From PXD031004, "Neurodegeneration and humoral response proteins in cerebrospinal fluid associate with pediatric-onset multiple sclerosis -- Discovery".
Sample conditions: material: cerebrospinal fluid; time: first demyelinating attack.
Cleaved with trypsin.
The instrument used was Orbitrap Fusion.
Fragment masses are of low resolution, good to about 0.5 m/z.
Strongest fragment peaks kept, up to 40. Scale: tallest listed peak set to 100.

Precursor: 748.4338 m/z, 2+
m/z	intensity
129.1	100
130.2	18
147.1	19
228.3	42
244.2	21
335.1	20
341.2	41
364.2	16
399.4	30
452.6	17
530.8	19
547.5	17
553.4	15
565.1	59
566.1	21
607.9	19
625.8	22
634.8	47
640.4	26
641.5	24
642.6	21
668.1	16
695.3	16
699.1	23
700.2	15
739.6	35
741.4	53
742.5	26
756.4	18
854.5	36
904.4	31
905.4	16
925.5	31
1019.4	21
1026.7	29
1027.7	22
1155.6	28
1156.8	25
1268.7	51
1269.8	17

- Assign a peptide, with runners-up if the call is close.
  VKIETALTSLHQR (very strong)

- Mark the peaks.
  228.3 b2; 341.2 b3; 553.4 y4 or b5-H2O; 634.8 y11^2; 640.4 y5; 699.1 y12^2; 739.6 parent-H2O^2; 741.4 y6; 742.5 y6+i; 854.5 y7; 925.5 y8; 1026.7 y9; 1027.7 y9+i; 1155.6 y10; 1268.7 y11; 1269.8 y11+i

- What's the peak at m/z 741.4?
  The ion observed at m/z 741.4 is y6. It represents the last 6 residues (TSLHQR), charge 1+.